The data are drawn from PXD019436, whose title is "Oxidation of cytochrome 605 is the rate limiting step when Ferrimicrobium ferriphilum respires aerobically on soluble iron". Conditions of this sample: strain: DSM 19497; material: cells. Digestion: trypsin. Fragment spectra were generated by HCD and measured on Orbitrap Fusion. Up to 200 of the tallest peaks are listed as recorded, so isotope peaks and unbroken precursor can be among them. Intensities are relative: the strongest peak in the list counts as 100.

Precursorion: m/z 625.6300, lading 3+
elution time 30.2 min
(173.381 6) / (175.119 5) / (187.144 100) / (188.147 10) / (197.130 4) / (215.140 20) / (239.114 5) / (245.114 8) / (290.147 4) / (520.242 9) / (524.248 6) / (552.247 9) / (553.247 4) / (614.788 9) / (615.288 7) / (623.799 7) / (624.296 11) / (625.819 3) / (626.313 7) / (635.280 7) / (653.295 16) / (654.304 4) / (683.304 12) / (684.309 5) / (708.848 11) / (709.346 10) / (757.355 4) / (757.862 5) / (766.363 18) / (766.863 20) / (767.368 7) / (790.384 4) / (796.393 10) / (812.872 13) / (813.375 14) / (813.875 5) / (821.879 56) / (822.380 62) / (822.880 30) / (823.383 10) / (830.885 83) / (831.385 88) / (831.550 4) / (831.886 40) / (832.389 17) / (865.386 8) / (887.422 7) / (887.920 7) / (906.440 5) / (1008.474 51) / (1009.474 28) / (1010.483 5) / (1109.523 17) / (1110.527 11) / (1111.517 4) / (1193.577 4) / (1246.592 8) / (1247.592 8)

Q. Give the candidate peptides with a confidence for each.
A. TIEDGIHTPDIYTEN[Deamidated]R
Certainty: 98%

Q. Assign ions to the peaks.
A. y1 at 175.119, a2 at 187.144, a2 isotope at 188.147, b2-H2O at 197.130, b2 at 215.140, internal-HT at 239.114, y2 at 290.147, y4 at 520.242, y10-H2O++ at 614.788, y10-H2O++ isotope at 615.288, y10++ at 623.799, y5 at 683.304, y5 isotope at 684.309, y12++ at 708.848, y12++ isotope at 709.346, y13-H2O++ at 757.355, y13-NH3++ at 757.862, b7 at 766.363, b7 isotope at 767.368, y6 at 796.393, y14-H2O++ at 821.879, y14-NH3++ at 822.380, y14-NH3++ isotope at 822.880, y14-NH3++ 2nd isotope at 823.383, y14++ at 830.885, y14++ isotope at 831.385, y14++ 2nd isotope at 831.886, y14++ 3rd isotope at 832.389, y15++ at 887.422, y15++ isotope at 887.920, y8 at 1008.474, y8 isotope at 1009.474, y8 2nd isotope at 1010.483, y9 at 1109.523, y9 isotope at 1110.527, y10 at 1246.592, y10 isotope at 1247.592

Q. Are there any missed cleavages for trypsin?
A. No missed sites.

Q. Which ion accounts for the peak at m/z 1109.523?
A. The signal at m/z 1109.523 corresponds to y9, namely the last 9 residues (TPDIYTENR), charge 1+.